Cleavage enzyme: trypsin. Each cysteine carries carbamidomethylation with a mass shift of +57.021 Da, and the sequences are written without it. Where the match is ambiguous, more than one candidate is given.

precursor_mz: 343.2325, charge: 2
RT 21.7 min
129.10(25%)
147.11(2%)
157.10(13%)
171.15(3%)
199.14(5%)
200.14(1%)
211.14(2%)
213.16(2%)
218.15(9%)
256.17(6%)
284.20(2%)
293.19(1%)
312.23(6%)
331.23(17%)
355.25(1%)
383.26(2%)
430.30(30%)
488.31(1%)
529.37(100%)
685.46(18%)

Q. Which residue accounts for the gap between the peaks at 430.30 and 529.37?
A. The spacing comes out at 99.07. That corresponds to valine (V), residue mass 99.07.

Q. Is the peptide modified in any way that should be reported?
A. No.

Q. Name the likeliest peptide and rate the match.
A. {"GVVVLAK": "99%"}

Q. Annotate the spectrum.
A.
a2 129.10
y1 147.11
b2 157.10
int VV-CO 171.15
int VV 199.14
y2-H2O 200.14
int VL 213.16
y2 218.15
b3 256.17
int VLA 284.20
int VVL 312.23
y3 331.23
int VVLA 383.26
y4 430.30
y5 529.37
precursor 685.46

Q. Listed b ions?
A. b2 and b3.

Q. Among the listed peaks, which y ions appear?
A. y1, y2, y3, y4 and y5.